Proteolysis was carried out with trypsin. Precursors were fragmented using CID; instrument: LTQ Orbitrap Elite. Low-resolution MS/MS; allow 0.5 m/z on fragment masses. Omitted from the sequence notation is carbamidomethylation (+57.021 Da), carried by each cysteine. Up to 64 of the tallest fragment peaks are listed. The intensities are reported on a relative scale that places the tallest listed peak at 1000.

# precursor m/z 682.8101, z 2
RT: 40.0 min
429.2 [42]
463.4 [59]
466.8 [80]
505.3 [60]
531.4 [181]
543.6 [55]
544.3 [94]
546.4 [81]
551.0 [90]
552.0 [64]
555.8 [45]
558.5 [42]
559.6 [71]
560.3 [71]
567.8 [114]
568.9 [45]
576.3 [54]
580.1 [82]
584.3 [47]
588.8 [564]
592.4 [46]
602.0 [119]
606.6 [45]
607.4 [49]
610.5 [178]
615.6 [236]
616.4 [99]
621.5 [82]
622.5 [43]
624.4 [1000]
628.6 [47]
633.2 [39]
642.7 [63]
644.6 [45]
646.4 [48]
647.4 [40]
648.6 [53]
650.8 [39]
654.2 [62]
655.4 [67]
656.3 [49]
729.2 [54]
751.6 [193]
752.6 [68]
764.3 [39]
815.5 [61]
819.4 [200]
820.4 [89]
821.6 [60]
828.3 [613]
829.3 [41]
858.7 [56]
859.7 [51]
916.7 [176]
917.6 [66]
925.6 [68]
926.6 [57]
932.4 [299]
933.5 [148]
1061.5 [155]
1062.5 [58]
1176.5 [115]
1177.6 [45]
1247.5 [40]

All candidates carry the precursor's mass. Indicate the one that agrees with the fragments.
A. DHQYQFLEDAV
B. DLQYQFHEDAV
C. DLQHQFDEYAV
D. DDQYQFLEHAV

Answer: A (DHQYQFLEDAV).

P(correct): 0.99
Labelled peaks: 531.4 (b8 2+) | 544.3 (b4) | 546.4 (y5) | 588.8 (b9 2+) | 624.4 (b10 2+) | 819.4 (b6) | 820.4 (b6 isotope) | 932.4 (b7) | 933.5 (b7 isotope) | 1061.5 (b8) | 1062.5 (b8 isotope) | 1176.5 (b9) | 1177.6 (b9 isotope) | 1247.5 (b10)